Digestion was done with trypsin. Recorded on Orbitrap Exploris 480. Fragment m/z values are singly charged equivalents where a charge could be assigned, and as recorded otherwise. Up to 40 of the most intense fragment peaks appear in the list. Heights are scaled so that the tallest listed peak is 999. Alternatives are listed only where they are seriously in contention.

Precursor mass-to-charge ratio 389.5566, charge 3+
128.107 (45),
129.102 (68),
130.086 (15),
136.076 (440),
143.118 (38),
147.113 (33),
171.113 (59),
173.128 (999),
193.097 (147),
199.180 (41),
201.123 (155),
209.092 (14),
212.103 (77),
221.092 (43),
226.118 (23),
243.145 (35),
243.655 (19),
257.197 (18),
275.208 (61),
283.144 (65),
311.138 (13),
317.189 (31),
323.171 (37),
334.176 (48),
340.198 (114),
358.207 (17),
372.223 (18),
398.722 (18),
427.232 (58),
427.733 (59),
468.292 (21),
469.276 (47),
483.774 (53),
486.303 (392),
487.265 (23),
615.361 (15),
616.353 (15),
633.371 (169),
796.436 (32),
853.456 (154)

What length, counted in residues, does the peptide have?
The peptide is 10 residues long.

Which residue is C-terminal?
Lysine, symbol K.

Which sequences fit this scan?
SLLGYFPNKK (confidence 99%)

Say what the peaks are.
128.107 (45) ?,
129.102 (68) y1-H2O,
130.086 (15) y1-NH3,
136.076 (440) imm. Y,
143.118 (38) internal-LG-CO,
147.113 (33) y1,
171.113 (59) internal-LG,
173.128 (999) a2,
193.097 (147) internal-GY-CO,
199.180 (41) ?,
201.123 (155) b2,
209.092 (14) ?,
212.103 (77) internal-PN,
221.092 (43) internal-GY,
226.118 (23) ?,
243.145 (35) internal-NK,
243.655 (19) y4++,
257.197 (18) y2-H2O,
275.208 (61) y2,
283.144 (65) internal-YF-CO,
311.138 (13) internal-YF,
317.189 (31) y5++,
323.171 (37) ?,
334.176 (48) internal-LGY,
340.198 (114) internal-PNK,
358.207 (17) ?,
372.223 (18) y3-NH3,
398.722 (18) y6++,
427.232 (58) y7++,
427.733 (59) y7++ M+1,
468.292 (21) y4-H2O,
469.276 (47) y4-NH3,
483.774 (53) y8++,
486.303 (392) y4,
487.265 (23) internal-FPNK,
615.361 (15) ?,
616.353 (15) ?,
633.371 (169) y5,
796.436 (32) y6,
853.456 (154) y7

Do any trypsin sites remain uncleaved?
1 altogether: after K9.

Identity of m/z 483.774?
m/z 483.774 is due to y8++, that is, the last 8 residues (LGYFPNKK), charge 2+.

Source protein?
DNA repair protein RAD50 (RAD50, Q92878), residues 565 to 574.